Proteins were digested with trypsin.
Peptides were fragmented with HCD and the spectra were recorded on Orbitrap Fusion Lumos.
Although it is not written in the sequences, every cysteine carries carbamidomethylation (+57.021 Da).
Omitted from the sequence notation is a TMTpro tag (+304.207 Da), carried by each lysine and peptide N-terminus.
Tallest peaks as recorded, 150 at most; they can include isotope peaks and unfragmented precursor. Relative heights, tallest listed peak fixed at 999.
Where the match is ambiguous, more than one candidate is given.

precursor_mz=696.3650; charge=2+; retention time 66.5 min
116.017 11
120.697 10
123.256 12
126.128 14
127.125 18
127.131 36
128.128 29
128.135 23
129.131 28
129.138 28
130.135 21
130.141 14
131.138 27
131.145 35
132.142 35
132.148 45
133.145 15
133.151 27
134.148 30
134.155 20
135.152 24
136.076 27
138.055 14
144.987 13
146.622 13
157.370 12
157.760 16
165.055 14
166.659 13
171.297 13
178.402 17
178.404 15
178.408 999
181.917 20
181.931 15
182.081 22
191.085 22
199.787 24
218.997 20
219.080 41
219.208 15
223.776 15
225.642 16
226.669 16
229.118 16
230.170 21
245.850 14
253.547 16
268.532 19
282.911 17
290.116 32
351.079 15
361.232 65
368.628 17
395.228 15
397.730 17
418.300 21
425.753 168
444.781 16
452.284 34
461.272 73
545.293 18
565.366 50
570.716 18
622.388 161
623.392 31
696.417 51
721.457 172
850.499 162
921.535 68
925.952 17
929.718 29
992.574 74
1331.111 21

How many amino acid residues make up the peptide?
Length: 10 residues.

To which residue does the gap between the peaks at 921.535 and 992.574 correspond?
Taking the difference yields 71.039, in agreement with alanine (A), residue mass 71.037.

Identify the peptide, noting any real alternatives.
FLGVEAAM(ox)AY - 99%

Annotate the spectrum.
126.128  reporter
127.125  reporter
127.131  reporter
128.128  reporter
128.135  reporter
129.131  reporter
129.138  reporter
130.135  reporter
130.141  reporter
131.138  reporter
131.145  reporter
132.142  reporter
132.148  reporter
133.145  reporter
133.151  reporter
134.148  reporter
134.155  reporter
135.152  reporter
136.076  Y immonium
182.081  y1+
290.116  internal-AAM(ox)
452.284  b1+
565.366  b2+
622.388  b3+
623.392  b3+ iso1
721.457  b4+
850.499  b5+
921.535  b6+
992.574  b7+

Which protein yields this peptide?
Serine palmitoyltransferase 2 (SPTLC2, O15270), residues 226 to 235.